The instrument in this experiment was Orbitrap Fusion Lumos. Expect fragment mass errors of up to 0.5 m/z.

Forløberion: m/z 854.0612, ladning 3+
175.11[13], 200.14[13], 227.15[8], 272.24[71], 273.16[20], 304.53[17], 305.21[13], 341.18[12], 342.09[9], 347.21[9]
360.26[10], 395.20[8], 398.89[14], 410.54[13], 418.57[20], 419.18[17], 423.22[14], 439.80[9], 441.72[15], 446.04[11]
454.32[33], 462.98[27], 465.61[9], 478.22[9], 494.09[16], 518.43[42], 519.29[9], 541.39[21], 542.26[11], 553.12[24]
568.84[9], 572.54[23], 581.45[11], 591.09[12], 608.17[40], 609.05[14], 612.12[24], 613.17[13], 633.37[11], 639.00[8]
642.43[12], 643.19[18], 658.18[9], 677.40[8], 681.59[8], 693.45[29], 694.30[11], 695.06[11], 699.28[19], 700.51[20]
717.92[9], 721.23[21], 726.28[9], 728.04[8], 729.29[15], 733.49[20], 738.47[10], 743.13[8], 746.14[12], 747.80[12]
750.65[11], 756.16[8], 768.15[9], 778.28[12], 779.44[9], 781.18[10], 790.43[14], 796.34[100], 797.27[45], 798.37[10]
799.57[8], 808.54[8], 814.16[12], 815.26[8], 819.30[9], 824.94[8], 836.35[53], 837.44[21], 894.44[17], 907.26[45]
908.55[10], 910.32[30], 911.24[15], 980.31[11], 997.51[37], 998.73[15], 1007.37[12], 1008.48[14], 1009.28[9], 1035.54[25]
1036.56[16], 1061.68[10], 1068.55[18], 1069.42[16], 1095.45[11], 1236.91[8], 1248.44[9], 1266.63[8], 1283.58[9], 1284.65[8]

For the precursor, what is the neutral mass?
Multiplying (m/z − 1.00728) by 3 gives a neutral mass of 2559.162 Da.

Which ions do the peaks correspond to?
y1 +R (175.11), y2 +P (272.24), y8 (894.44), y9 +N (1008.48), y10 +S (1095.45), b3 +REH (423.22), b4 +A (494.09), b5 +N (608.17), b5(2+) (304.53), b6 +I (721.23), b7 +D (836.35), b8 +A (907.26), b8(2+) (454.32), b9 +Q (1035.54), b12 +SGS (1266.63), b14(2+) +QA (733.49), y7-H3PO4 (699.28), y9-H3PO4 (910.32), y10-H3PO4 (997.51), y11-H3PO4 (1068.55), y13-H3PO4 (1283.58), a3 (395.20), b9(2+) or b15(3+) (518.43), y8-H3PO4 or b23(3+) (796.34), b5 13C (609.05), b7 13C (837.44), y9-H3PO4 13C (911.24), b9 13C (1036.56), y13-H3PO4 13C (1284.65)

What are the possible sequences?
REHANIDAQSGSQASNPS[+79.9663]ATVSPR (prob. 0.90)